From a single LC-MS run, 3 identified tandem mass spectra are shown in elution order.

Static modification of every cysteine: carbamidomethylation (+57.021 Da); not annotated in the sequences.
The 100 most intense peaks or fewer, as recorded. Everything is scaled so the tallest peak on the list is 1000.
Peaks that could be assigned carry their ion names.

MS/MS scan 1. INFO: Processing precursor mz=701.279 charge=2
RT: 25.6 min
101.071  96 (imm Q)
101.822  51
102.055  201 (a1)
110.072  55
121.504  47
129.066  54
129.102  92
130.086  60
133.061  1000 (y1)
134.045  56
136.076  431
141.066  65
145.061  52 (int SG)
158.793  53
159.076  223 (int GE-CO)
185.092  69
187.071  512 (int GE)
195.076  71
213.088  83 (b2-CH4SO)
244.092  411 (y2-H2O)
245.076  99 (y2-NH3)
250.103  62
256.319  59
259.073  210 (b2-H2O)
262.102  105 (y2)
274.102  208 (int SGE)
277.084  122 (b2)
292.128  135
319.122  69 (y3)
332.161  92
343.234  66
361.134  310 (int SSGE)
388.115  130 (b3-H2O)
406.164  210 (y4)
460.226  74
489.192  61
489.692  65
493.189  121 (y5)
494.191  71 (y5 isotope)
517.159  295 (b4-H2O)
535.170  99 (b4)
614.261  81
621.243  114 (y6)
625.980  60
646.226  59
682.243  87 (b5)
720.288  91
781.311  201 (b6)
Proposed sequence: EM[+15.9949]EEFVQSSGEN (almost certain)
Modified residues: oxidation on M2

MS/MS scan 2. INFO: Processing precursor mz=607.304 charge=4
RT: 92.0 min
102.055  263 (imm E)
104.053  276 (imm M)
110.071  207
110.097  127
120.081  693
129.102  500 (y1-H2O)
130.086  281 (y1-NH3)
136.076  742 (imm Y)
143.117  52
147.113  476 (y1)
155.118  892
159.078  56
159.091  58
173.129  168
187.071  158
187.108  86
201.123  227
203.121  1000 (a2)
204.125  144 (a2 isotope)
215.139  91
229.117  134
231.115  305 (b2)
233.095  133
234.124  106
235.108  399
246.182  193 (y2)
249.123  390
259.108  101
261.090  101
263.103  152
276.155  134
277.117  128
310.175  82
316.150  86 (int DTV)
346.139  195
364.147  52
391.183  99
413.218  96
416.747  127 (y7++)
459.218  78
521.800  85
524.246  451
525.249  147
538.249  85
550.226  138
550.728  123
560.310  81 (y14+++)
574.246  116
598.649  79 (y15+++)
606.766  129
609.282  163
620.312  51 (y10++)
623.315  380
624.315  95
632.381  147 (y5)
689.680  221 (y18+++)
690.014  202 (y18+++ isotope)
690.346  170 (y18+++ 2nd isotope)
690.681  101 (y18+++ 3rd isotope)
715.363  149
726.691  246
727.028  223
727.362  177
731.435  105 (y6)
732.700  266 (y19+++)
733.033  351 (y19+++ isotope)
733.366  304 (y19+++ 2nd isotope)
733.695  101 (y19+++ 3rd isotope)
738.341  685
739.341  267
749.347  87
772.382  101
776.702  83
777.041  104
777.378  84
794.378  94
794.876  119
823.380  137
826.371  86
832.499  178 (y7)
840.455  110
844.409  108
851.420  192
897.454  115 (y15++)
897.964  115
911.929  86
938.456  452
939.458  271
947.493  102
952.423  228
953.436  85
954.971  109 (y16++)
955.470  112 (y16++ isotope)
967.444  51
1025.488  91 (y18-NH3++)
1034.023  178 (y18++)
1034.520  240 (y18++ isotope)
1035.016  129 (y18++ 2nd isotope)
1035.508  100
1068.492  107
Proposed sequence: VMEGTDDGRLLEYDTVTREVK (almost certain)
Modified residues: none
Protein: Adipocyte plasma membrane-associated protein (APMAP, Q9HDC9)
Location: 230-250
Organism: Homo sapiens

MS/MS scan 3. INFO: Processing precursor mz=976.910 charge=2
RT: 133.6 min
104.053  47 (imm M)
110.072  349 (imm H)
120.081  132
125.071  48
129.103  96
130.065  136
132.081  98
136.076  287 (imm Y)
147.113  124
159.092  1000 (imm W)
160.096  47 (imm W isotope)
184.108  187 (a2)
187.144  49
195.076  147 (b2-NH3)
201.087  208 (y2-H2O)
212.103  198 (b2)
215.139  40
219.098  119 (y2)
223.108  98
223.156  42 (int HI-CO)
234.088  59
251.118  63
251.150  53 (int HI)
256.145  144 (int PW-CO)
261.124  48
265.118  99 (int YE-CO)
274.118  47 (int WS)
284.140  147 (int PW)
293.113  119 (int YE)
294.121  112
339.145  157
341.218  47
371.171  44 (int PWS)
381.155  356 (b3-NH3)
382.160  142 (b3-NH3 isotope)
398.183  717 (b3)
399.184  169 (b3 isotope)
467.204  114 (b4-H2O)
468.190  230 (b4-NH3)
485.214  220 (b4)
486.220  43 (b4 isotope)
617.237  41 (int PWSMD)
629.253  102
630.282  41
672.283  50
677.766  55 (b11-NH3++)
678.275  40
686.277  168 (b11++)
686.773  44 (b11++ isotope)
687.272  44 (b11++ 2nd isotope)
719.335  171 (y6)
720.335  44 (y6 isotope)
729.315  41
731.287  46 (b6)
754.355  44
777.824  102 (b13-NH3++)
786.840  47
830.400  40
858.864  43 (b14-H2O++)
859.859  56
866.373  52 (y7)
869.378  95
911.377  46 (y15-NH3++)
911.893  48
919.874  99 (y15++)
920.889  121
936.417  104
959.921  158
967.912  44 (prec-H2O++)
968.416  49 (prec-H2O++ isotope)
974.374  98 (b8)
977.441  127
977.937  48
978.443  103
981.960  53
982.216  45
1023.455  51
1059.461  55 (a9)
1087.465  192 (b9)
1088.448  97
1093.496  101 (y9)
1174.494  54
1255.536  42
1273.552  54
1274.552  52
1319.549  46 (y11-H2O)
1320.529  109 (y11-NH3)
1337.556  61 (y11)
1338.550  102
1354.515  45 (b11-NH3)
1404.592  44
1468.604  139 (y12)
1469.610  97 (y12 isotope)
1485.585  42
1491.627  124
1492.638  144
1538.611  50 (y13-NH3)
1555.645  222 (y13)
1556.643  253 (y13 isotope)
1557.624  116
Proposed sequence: NPWSMDENLM[+15.9949]HISYEA (almost certain)
Modified residues: oxidation on M10
Protein: Argininosuccinate synthase (ASS1, P00966)
Location: 177-192
Organism: Homo sapiens

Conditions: Origin (species): Homo sapiens. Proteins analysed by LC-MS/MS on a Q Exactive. Experimental condition: method: Q Exactive, LC-MS/MS. Fragmentation = HCD.